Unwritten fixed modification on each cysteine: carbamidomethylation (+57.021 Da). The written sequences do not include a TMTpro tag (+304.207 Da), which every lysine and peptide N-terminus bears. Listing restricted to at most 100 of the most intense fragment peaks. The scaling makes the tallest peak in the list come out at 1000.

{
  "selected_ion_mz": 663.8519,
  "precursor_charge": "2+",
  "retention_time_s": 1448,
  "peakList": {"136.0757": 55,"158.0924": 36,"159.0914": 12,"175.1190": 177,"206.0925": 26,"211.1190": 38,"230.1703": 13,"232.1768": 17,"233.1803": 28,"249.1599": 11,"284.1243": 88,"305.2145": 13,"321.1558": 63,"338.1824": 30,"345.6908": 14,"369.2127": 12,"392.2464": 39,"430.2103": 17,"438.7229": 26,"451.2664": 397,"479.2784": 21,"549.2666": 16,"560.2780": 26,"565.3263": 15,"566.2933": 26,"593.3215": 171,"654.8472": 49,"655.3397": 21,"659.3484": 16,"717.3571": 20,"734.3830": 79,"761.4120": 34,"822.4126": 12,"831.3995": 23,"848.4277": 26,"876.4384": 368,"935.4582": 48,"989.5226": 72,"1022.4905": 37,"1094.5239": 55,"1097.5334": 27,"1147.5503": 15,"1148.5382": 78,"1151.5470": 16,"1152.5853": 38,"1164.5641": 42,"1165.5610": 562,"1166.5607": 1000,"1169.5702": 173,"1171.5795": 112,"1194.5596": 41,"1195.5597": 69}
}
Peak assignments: 451.2664 -> y3, 876.4384 -> b6, 175.1190 -> y1, 593.3215 -> b3, 284.1243 -> internal PAD, 734.3830 -> y6, 989.5226 -> b7, 321.1558 -> y2-NH3, 136.0757 -> imm Y, 654.8472 -> p-H2O++, 935.4582 -> y8, 392.2464 -> b1, 1152.5853 -> b8, 158.0924 -> y1-NH3, 761.4120 -> b5, 338.1824 -> y2, 848.4277 -> y7, 566.2933 -> y4, 831.3995 -> y7-NH3, 479.2784 -> b2, 655.3397 -> p-NH3++, 717.3571 -> y6-NH3, 549.2666 -> y4-NH3, 565.3263 -> a3, 305.2145 -> tag ion
Putative peptide: SSNPADIYR
ID confidence: 0.99
Other candidates: none found
Modifications: only the fixed ones
Formula: C51[13C]7H92N14[15N]2O19
Monoisotopic mass: 1325.6900 Da
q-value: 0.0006
Source protein: Zinc finger ZZ-type and EF-hand domain-containing protein 1 (Zzef1, Q5SSH7)
Organism: Mus musculus
Neutral mass: 1325.689 Da
Peptide ends: one end was not made by the enzyme
Order not shown by the fragments: P4-A5

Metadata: Origin (species): Mus musculus. Sample conditions: extract: streptavidin-enriched biotinylated proteins; fraction: fraction 4. Proteins were subjected to digestion with trypsin. Fragmented using HCD.